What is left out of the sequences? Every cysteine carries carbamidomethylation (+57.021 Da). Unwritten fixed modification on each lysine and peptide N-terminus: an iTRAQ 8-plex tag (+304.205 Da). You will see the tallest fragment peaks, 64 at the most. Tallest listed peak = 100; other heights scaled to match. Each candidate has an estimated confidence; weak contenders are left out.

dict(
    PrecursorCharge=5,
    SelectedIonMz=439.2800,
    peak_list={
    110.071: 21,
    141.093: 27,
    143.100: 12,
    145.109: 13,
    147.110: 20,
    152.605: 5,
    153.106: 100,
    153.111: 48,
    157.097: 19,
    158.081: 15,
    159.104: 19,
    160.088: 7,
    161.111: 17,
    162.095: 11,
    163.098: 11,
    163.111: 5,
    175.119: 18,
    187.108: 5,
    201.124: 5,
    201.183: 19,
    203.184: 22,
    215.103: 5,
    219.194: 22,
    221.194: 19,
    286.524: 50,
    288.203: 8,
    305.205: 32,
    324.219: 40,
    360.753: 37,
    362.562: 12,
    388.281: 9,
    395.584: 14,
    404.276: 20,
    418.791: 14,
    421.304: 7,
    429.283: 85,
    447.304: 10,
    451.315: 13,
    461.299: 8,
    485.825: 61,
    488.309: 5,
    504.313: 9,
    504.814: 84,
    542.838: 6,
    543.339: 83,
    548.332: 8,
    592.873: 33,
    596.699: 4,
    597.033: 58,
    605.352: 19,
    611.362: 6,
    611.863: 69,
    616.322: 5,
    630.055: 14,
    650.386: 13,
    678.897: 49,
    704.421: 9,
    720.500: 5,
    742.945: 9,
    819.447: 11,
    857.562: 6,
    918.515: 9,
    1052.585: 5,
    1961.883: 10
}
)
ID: VKGDVDIHKLR
Confidence in the match: 0.99
Calculated monoisotopic mass: 2191.3569 Da; Precursor error: +3.1 ppm; Share of listed intensity explained: 58%; Cleavages seen: 10 of 10; Stretches of unproven order: none
Fragment annotation:
175.12	y1 +R
288.20	y2 +L
720.50	y3 +K
360.75	y3²⁺
857.56	y4 +H
429.28	y4²⁺
286.52	y4³⁺
485.83	y5²⁺ +I
324.22	y5³⁺
543.34	y6²⁺ +D
362.56	y6³⁺
592.87	y7²⁺ +V
395.58	y7³⁺
650.39	y8²⁺ +D
678.90	y9²⁺ +G
597.03	y10³⁺ +K
404.28	b1 +V
418.79	b2²⁺ +K
447.30	b3²⁺ +G
504.81	b4²⁺ +D
611.86	b6²⁺ +VD
187.11	internal DV-CO
215.10	internal DV
605.35	internal KGD
704.42	internal KGDV
110.07	imm. H

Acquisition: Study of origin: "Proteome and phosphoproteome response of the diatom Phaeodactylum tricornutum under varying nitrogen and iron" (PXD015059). Species: Phaeodactylum tricornutum. Analysis was carried out on LTQ Orbitrap Velos.